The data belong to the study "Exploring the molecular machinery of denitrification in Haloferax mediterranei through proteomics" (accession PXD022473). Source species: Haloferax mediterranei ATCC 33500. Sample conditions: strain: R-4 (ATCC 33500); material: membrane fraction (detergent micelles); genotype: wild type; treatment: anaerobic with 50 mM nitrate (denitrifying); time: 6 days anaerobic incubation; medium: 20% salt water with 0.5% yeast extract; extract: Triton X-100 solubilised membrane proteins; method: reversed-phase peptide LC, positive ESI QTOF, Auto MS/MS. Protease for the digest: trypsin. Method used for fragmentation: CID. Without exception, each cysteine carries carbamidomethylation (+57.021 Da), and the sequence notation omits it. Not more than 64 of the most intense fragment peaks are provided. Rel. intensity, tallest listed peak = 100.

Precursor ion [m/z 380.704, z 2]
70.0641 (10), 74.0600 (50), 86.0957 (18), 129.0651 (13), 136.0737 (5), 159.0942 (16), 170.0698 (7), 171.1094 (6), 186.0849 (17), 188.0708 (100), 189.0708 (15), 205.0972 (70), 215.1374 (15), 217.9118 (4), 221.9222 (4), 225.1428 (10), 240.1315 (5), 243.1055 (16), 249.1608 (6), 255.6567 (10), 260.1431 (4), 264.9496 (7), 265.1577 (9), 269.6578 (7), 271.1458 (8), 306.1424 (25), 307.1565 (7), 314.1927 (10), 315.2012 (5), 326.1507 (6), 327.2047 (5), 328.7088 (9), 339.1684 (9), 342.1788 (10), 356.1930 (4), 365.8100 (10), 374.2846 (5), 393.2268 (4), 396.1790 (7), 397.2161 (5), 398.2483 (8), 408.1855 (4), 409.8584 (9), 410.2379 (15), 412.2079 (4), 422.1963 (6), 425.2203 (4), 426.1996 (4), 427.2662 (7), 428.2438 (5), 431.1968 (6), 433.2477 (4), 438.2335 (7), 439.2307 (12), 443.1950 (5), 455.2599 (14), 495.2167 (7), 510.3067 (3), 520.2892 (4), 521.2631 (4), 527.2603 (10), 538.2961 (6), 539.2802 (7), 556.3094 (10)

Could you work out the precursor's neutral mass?
759.393 Da [(m/z − 1.00728) × 2].

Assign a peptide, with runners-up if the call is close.
LGANVTW
Estimated probability: 0.95

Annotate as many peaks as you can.
| m/z | ion |
|---|---|
| 205.0972 | y1 |
| 74.0600 | immonium T |
| 306.1424 | y2 |
| 86.0957 | immonium L/I |
| 159.0942 | immonium W |
| 455.2599 | b5 |
| 556.3094 | b6 |
| 342.1788 | internal-GANV |
| 339.1684 | b4-17 |
| 438.2335 | b5-17 |
| 539.2802 | b6-17 |
| 427.2662 | a5 |
| 171.1094 | b2 |
| 538.2961 | b6-18 |
| 356.1930 | b4 |

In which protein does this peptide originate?
Large ribosomal subunit protein uL13 (rpl13P, I3R8A4), residues 139 to 145.

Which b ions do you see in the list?
b2, b4, b5 and b6.

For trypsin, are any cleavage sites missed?
Missed sites: 0.

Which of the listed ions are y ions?
y1 and y2.